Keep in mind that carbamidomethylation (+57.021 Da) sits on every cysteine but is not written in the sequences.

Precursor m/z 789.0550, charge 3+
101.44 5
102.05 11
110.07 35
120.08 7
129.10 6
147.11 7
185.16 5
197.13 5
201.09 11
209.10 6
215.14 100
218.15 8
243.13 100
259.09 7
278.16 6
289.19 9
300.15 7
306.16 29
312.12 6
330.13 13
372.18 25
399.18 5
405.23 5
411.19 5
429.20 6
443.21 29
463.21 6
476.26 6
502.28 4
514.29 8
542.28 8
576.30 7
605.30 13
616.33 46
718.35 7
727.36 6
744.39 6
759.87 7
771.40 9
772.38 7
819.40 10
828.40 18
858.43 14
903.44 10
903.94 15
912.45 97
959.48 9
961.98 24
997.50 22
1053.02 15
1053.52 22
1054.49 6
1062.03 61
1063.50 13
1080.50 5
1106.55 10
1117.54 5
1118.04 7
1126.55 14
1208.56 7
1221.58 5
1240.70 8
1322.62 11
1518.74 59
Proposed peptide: LEEAVPAHPVTDFTNQPTEAAK [90%]
Elemental formula: C104H161N27O36
Monoisotopic mass: 2364.1598 Da
Share of listed intensity explained: 89%
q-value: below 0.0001
Precursor neutral mass: 2364.143 Da
Order not shown by the fragments: P6-A7, P9-V10, P17-E19
Peak annotations:
y1 147.11
y2 218.15
y3 289.19
y6 616.33
y7 744.39
y8 858.43
y9 959.48
y10 1106.55
y11 1221.58
y12 1322.62
y14 1518.74
y14^2 759.87
y15^2 828.40
y17^2 912.45
y18^2 961.98
y19^2 997.50
y20^2 1062.03
y21^2 1126.55
b2 243.13
b3 372.18
b4 443.21
b5 542.28
y1-H2O 129.10
y6-NH3^2 300.15
y7-NH3 727.36
y15-H2O^2 819.40
y17-H2O^2 903.44
y17-NH3^2 903.94
y20-H2O^2 1053.02
y20-NH3^2 1053.52
y21-H2O^2 1117.54
y21-NH3^2 1118.04
a2 215.14
a5 514.29
int. VP 197.13
int. EA 201.09
int. AH 209.10
int. EE 259.09
int. PAH 306.16
int. EEA-H2O 312.12
int. EEA 330.13
int. PTEA 399.18
int. VPAH 405.23
int. EEAV 429.20
int. PAHPV 502.28
immonium E 102.05
immonium H 110.07
immonium F 120.08

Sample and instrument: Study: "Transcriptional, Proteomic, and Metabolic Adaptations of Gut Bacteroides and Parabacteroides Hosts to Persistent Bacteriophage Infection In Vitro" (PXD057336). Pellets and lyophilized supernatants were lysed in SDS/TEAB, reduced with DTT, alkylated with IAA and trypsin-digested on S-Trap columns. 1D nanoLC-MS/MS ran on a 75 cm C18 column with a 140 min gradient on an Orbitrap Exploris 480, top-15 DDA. Digestion was done with trypsin. Data were collected with HCD fragmentation on Orbitrap Exploris 480.